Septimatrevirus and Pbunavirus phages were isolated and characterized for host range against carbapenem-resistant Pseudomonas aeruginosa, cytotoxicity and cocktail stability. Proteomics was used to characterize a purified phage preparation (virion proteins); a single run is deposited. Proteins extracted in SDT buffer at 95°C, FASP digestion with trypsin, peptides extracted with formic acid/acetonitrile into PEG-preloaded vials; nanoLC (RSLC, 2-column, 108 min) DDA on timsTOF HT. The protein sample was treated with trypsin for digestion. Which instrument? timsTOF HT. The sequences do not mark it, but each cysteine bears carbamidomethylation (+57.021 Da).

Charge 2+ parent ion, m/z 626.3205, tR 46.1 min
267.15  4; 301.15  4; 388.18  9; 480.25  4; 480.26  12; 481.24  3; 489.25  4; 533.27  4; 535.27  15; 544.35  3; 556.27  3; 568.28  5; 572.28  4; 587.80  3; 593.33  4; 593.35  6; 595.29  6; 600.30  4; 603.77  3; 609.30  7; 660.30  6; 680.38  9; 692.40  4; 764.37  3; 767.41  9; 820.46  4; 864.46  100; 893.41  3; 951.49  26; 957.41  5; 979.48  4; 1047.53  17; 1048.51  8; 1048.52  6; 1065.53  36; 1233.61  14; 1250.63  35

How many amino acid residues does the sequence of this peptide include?
Peptide length = 12 residues.

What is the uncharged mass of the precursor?
1250.626 Da [(m/z − 1.00728) × 2].

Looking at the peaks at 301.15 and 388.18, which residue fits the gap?
The match is serine (S): gap 87.03, residue mass 87.03.

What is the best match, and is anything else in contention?
- SVNSPSSISFAR - high, 99%

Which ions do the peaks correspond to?
301.15 is b3, 388.18 is b4, 480.26 is y4, 533.27 is y10++, 572.28 is b6, 593.33 is y5, 680.38 is y6, 767.41 is y7, 864.46 is y8, 951.49 is y9, 1047.53 is y10-H2O, 1048.51 is y10-NH3, 1065.53 is y10

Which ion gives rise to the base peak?
Assignment for m/z 864.46: y8, i.e. the last 8 residues (PSSISFAR), charge 1+.

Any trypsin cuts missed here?
No missed sites.

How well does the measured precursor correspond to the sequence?
Calculated m/z 626.3200 implies an error of +0.7 ppm.